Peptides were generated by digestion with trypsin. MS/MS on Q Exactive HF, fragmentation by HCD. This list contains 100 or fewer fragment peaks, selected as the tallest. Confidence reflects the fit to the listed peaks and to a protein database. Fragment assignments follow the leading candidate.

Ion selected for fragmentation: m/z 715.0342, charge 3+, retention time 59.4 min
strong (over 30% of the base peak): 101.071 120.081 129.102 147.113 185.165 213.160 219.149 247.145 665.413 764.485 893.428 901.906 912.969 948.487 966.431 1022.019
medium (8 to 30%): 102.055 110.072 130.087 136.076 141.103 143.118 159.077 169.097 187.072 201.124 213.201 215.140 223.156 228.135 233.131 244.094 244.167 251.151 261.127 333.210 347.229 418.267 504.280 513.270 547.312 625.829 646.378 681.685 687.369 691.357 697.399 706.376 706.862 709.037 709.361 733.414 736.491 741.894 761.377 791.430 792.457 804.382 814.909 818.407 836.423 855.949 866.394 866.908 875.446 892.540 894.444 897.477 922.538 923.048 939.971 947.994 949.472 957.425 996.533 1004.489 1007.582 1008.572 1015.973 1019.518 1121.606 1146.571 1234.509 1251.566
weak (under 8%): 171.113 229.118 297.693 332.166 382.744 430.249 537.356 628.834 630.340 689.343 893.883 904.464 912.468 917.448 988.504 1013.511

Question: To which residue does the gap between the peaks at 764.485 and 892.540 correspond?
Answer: It works out to 128.055, which fits glutamine (Q) (residue mass 128.059).

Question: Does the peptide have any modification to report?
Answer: The answer is no.

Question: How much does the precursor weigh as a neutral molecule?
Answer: Subtract 1.00728 from the m/z and multiply the result by 3: 2142.081 Da.

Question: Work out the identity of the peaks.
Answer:
101.071  immonium Q
102.055  immonium E
129.102  y1-H2O
130.087  y1-NH3
141.103  a2
147.113  y1
169.097  b2
201.124  y4-NH3 2+
333.210  b6 2+
347.229  y3
382.744  b7 2+
418.267  y4
504.280  b9 2+
537.356  b5
547.312  y5
625.829  b11 2+
646.378  y6
665.413  b6
691.357  y19 3+
709.037  precursor-H2O 3+
709.361  precursor-NH3 3+
733.414  y7
736.491  a7
764.485  b7
818.407  y8-H2O
836.423  y8
875.446  y9-H2O
892.540  b8
893.428  y9
949.472  b18 2+
1004.489  y10-H2O
1007.582  b9
1121.606  b10
1234.509  y12-NH3
1251.566  y12

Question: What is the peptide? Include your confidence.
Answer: APLRVQVQDNEGCSVEATVK - confident, 99%